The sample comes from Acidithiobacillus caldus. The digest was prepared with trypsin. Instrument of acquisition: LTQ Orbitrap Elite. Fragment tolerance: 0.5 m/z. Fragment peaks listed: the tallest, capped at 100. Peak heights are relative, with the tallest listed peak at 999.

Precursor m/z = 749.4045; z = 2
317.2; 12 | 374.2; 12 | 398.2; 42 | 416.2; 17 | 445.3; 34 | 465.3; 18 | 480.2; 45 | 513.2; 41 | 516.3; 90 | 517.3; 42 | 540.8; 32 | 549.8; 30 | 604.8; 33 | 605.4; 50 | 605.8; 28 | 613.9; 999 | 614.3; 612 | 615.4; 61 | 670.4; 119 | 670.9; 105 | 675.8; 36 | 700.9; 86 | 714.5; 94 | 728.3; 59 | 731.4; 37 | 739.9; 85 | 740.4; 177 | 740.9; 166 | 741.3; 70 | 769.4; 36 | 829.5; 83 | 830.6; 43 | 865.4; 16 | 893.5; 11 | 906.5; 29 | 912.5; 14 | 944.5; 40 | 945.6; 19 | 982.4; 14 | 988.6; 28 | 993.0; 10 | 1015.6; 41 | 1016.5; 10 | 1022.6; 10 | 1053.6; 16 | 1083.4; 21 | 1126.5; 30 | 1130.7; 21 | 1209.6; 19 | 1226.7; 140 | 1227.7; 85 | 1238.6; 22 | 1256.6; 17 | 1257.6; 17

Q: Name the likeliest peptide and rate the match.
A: ASIPNADDVVAAARK, probability 0.99

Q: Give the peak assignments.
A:
445.3,y4
465.3,b5-H2O
516.3,y5
517.3,y5 iso1
604.8,y12-H2O²⁺
613.9,y12²⁺
615.4,y6
670.4,y13²⁺
714.5,y7
740.4,p-H2O²⁺
829.5,y8
830.6,y8 iso1
865.4,b9-H2O
944.5,y9
945.6,y9 iso1
1015.6,y10
1016.5,y10 iso1
1053.6,b11
1226.7,y12
1227.7,y12 iso1

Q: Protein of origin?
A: Pyruvate dehydrogenase (BAE27_12450, A0A1E7YTB9), residues 308 to 322.

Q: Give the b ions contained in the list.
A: b11.

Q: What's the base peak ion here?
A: At m/z 613.9 the ion is y12²⁺, which denotes the last 12 residues (PNADDVVAAARK), charge 2+.

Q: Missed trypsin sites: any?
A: Cleavage was missed after R14, for a total of 1.